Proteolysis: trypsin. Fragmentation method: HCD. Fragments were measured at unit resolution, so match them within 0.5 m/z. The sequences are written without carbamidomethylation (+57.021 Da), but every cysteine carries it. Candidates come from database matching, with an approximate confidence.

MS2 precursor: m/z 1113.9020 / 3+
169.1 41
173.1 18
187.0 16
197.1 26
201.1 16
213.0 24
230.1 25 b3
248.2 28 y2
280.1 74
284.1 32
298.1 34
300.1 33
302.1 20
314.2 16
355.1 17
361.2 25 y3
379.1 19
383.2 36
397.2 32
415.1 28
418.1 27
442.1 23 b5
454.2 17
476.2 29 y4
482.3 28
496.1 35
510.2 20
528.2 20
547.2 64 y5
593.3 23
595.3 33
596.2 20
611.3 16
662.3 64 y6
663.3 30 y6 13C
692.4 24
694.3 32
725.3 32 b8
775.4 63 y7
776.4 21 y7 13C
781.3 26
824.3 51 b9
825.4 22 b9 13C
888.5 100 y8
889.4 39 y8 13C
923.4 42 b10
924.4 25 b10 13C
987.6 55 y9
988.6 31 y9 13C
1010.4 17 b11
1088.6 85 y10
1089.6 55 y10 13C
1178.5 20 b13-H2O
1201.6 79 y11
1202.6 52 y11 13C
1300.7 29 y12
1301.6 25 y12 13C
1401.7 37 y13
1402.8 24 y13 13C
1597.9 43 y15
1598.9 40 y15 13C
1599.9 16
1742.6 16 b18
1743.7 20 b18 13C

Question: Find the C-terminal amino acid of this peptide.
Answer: Residue: lysine (K).

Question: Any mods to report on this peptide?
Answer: No, none.

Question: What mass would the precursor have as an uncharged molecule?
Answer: Subtract 1.00728 from the m/z and multiply the result by 3: 3338.684 Da.

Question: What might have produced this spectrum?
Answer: AASPDPGEVVSSVCAADEPVTVLTVILDADLTK
Est. probability: 99%

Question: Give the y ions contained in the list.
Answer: y2, y3, y4, y5, y6, y7, y8, y9, y10, y11, y12, y13 and y15.

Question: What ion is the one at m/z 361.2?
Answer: The annotation at m/z 361.2 is y3, which stands for the last 3 residues (LTK), charge 1+.

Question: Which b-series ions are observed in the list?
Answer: b3, b5, b8, b9, b10, b11 and b18.

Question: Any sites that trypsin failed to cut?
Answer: None were missed.